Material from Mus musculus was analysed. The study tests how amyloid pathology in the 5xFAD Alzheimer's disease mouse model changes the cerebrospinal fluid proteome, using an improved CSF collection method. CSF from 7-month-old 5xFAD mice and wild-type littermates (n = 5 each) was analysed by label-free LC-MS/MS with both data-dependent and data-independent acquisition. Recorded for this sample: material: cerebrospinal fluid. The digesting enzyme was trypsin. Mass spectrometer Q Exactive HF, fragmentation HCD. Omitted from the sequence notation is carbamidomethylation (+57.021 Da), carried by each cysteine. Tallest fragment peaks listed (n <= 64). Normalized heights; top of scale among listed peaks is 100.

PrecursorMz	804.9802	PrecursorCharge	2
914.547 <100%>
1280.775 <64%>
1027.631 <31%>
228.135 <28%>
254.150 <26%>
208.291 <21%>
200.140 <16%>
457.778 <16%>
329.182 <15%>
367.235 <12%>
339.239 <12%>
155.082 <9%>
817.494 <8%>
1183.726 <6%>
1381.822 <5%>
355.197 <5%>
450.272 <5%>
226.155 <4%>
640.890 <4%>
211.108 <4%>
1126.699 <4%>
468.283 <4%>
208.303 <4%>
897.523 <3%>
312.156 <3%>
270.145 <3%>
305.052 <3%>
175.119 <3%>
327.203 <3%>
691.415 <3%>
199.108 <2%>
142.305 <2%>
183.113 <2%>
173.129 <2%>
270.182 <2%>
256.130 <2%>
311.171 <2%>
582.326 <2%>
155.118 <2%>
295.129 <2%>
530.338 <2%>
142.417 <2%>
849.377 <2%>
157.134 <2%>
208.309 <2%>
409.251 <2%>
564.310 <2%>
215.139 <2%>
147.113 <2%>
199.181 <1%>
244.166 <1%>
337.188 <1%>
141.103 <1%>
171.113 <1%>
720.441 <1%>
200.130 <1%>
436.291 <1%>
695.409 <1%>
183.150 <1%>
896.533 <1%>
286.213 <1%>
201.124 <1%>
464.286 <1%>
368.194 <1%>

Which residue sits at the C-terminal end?
Arginine, R.

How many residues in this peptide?
Length: 15 residues.

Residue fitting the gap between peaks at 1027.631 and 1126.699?
That is a gap of 99.068, so it matches valine (V) (residue mass 99.068).

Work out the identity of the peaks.
internal PG 155.082, internal TP-CO 171.113, y1 175.119, internal TP 199.108, a2 200.140, b2-NH3 211.108, internal IT 215.139, b2 228.135, internal PGV 254.150, internal TPG 256.130, internal GVL 270.182, b3-H2O 311.171, b3-NH3 312.156, b3 329.182, internal TPGV 355.197, internal PGVL 367.235, y7++ 409.251, y8++ 457.778, internal PGVLP 464.286, b6-H2O 564.310, b6 582.326, y12++ 640.890, y13++ 691.415, b7 695.409, y6 720.441, y7 817.494, y8-NH3 897.523, y8 914.547, y9 1027.631, y10 1126.699, y11 1183.726, y12 1280.775, y13 1381.822

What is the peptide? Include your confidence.
NITPGVLPPAYIVVR [99%]

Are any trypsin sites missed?
No, none.